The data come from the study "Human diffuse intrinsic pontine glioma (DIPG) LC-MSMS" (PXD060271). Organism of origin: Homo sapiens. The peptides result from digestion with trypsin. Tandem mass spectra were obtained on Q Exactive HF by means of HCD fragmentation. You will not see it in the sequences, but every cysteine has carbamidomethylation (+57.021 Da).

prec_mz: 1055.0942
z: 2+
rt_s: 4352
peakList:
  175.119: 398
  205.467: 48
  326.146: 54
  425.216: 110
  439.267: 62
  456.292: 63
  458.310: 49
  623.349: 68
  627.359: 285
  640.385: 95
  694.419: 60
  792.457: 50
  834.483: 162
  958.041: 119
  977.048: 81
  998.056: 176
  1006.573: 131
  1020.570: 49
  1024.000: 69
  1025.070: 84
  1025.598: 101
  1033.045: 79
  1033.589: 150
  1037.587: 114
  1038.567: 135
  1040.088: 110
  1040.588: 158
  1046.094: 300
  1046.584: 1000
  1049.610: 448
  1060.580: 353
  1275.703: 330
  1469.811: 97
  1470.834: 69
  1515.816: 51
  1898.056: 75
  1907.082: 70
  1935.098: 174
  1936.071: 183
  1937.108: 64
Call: PPPSVVTRPEPQALPSPAIR (confidence 90%)
Modifications: none
Monoisotopic mass: 2108.1742 Da
Matched intensity: 61%
Source protein: Probable ATP-dependent RNA helicase DDX17 (DDX17, Q92841)
Position in protein: 49-68
Organism: Homo sapiens
Observed mass: 2108.174 Da
Cleavage: one end was not made by the enzyme
Residues the ladder does not order: P3-R8, P9-E10, P11-L14, P15-S16, P17-I19
Labelled peaks: y1 at 175.119, y4-NH3 at 439.267, y4 at 456.292, y6-NH3 at 623.349, b8 at 834.483, y18^2+ at 958.041, y19-NH3^2+ at 998.056, y19^2+ at 1006.573, prec-H2O^2+ at 1046.094, prec-NH3^2+ at 1046.584, y10 at 1049.610, b10 at 1060.580, y12 at 1275.703, b14 at 1469.811, y14-NH3 at 1515.816, y18-NH3 at 1898.056